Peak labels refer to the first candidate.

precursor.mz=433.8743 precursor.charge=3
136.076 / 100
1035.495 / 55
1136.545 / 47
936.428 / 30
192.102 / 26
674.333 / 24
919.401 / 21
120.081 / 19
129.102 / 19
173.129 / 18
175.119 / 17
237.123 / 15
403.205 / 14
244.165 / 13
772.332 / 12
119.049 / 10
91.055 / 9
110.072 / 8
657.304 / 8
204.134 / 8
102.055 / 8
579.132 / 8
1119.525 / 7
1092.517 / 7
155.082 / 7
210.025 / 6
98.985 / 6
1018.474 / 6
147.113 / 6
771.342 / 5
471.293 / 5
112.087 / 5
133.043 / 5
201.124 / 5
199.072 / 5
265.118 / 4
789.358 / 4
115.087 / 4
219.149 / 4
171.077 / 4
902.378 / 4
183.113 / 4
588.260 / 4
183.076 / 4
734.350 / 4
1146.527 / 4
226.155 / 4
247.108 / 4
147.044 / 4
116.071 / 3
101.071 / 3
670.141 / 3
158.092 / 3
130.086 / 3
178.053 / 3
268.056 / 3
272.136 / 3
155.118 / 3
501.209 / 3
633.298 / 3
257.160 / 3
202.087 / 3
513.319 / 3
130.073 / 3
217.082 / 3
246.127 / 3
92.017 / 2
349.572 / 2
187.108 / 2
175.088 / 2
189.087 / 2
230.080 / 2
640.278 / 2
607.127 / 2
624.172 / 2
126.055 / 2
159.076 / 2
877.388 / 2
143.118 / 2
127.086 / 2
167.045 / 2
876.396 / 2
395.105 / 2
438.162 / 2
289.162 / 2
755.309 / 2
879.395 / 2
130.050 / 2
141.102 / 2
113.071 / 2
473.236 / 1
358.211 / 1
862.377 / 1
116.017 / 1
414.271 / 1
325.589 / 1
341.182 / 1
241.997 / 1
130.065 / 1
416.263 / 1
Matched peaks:
y(1) 175.119
y(2) 289.162
y(3) 403.205
y(5) 674.333
y(6) 789.358
y(7) 936.428
y(8) 1035.495
y(9) 1136.545
b(2) 265.118
y(1)-NH3 158.092
y(2)-NH3 272.136
y(4)-NH3 501.209
y(5)-NH3 657.304
y(6)-H2O 771.342
y(6)-NH3 772.332
y(7)-NH3 919.401
y(8)-NH3 1018.474
y(9)-NH3 1119.525
b(2)-H2O 247.108
b(7)-H2O 879.395
a(2) 237.123
internal-TV-CO 173.129
internal-TV-H2O 183.113
internal-TV 201.124
R-NH3 immonium 112.087
F immonium 120.081
Y immonium 136.076
Top candidate: YTVFDRDNNR
Confidence: 0.99
Modified residues: none; Theoretical neutral mass: 1298.6004 Da; Precursor error: +0.5 ppm; Bonds covered: 8 of 9; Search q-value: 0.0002; Precursor neutral mass: 1298.601 Da; Termini: one end was not made by the enzyme; Residues whose order the peaks leave open: R6-D7

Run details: Sample origin: Homo sapiens. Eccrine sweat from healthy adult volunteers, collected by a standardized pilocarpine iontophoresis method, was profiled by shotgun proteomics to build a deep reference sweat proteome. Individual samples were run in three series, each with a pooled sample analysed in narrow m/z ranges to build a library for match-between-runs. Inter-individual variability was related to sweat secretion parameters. Recorded for this sample: material: eccrine sweat; clinical group: healthy. Cleaved with trypsin. Acquisition was done on Q Exactive Plus. Charge deconvolution was applied to those fragments whose charge was readable.